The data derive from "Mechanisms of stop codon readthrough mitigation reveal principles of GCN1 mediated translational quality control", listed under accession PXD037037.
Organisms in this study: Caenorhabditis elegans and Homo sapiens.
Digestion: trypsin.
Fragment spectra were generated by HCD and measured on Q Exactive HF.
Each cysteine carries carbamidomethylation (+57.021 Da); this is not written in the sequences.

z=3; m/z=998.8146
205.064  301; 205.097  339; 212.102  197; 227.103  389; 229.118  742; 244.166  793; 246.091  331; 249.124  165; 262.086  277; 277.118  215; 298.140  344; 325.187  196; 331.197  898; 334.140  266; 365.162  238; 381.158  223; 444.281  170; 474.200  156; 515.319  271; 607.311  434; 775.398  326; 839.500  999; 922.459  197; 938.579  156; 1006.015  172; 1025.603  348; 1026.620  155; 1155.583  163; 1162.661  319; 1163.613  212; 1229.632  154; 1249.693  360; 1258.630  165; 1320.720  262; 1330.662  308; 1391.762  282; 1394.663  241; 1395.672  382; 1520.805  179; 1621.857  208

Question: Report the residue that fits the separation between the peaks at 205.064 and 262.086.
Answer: A residue mass of 57.021, that of glycine (G), matches the observed gap of 57.022.

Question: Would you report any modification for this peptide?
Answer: Yep: oxidation on M2.

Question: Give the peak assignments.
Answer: b2 (205.064); internal-GF (205.097); internal-PN (212.102); internal-DI (229.118); y2 (244.166); internal-FE-CO (249.124); b3 (262.086); internal-FE (277.118); internal-PNI (325.187); y3 (331.197); internal-GFE (334.140); y4 (444.281); b5-CH4SO (474.200); y5 (515.319); y8 (839.500); y10 (1025.603); y22++ (1155.583); y11 (1162.661); y12 (1249.693); y13 (1320.720); y14 (1391.762); y26++ (1395.672); y15 (1520.805); y16 (1621.857)

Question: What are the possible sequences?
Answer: GM(ox)GFEFSDIEMLTEAASHSVPNIAISPK
Confidence in the match: 0.95

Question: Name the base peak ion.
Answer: m/z: 839.500 | Ion: y8 | Description: the last 8 residues (PNIAISPK), charge 1+